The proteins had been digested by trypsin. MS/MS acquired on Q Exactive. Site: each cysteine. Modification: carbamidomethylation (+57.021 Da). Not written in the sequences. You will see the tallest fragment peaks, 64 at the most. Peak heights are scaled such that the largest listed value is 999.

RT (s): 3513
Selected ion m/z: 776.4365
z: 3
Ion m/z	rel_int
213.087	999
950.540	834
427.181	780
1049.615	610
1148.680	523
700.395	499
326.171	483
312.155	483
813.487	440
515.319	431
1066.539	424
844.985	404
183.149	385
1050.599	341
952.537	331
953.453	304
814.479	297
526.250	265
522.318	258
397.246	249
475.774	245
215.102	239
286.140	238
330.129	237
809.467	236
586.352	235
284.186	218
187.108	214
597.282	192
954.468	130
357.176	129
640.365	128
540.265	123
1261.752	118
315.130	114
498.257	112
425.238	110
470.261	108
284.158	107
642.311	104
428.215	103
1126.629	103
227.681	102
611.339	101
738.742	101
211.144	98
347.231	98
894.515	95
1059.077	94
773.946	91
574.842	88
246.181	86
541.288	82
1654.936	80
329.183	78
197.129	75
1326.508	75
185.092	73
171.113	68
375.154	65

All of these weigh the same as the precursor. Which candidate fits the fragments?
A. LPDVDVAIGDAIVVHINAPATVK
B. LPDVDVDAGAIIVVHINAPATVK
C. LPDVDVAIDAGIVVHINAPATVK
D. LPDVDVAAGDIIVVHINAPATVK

The answer is LPDVDVAAGDIIVVHINAPATVK, option D. Per candidate, the matched b and y ions number 21 for A, 21 for B, 21 for C and 23 for D.

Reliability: very strong
Peaks accounted for: 171.113 -> internal VA; 183.149 -> a2; 185.092 -> internal PD-CO; 187.108 -> internal DV-CO; 211.144 -> b2; 213.087 -> internal PD; 215.102 -> internal DV; 246.181 -> y2; 286.140 -> internal DVA; 312.155 -> internal PDV; 315.130 -> internal AAGD; 326.171 -> b3; 330.129 -> internal DVD; 347.231 -> y3; 357.176 -> internal DVAA; 397.246 -> a4; 425.238 -> b4; 427.181 -> internal PDVD; 475.774 -> y9(2+); 515.319 -> y5; 526.250 -> internal PDVDV; 540.265 -> b5; 574.842 -> y11(2+); 586.352 -> y6; 597.282 -> internal PDVDVA; 700.395 -> y7; 738.742 -> y22(3+); 773.946 -> y15(2+); 809.467 -> y16(2+); 813.487 -> y8; 844.985 -> y17(2+); 894.515 -> y18(2+); 950.540 -> y9; 953.453 -> b10; 1049.615 -> y10; 1059.077 -> y21(2+); 1066.539 -> b11; 1148.680 -> y11; 1261.752 -> y12